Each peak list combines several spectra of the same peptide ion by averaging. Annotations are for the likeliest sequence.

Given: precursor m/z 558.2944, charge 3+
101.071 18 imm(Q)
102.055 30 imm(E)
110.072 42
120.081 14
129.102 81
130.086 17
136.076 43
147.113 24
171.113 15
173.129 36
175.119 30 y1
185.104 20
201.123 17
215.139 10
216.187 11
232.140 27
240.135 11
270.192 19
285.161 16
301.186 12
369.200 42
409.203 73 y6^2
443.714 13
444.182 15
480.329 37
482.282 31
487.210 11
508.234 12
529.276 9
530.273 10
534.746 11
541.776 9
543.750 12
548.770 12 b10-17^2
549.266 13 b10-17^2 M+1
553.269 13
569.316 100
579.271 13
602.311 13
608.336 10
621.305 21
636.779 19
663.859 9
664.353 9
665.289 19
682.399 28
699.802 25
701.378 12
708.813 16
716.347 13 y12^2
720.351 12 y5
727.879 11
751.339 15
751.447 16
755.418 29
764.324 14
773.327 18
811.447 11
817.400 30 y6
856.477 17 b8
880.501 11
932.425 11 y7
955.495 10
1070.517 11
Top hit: KLISEGIDPC[Carbamidomethyl]EQKR, 0.90
Modifications: carbamidomethylation on C10 | Molecular formula: C70H121N21O24S | Theoretical neutral mass: 1671.8614 Da | Order taken from the database: K1-L2, I3-I7, C10-K13

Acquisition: The sample was taken from Escherichia coli. The data were collected using HCD fragmentation.